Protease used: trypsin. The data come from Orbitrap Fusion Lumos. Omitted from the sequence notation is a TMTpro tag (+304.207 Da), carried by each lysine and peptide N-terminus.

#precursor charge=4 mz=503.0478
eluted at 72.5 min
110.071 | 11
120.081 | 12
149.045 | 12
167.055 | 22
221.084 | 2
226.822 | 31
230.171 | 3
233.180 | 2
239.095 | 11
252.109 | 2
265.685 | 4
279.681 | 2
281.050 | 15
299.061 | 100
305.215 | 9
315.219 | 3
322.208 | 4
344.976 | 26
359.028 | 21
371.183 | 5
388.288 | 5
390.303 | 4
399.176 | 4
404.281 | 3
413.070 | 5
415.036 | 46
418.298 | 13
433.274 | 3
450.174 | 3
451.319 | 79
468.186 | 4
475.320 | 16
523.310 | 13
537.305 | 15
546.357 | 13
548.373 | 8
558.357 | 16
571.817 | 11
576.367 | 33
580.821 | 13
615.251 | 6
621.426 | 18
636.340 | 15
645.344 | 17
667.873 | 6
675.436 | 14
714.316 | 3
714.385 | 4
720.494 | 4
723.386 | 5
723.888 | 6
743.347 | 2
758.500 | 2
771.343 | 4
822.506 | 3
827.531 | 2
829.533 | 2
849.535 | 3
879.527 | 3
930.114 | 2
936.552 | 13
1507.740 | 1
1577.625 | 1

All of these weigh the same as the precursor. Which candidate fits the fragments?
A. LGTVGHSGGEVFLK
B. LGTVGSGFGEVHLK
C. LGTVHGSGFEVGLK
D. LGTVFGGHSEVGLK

D, namely LGTVFGGHSEVGLK.

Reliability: high
Peak annotations:
451.319 y1
621.426 y3
720.494 y4
849.535 y5
667.873 y10^2
418.298 b1
475.320 b2
576.367 b3
675.436 b4
822.506 b5
879.527 b6
936.552 b7
537.305 b8^2
580.821 b9^2
645.344 b10^2
723.386 b12^2
558.357 b3-H2O
571.817 b9-H2O^2
636.340 b10-H2O^2
714.385 b12-H2O^2
390.303 a1
548.373 a3
252.109 internal-GGH
399.176 internal-FGGH
110.071 imm. H
120.081 imm. F
305.215 whole tag
723.888 b12^2 M+1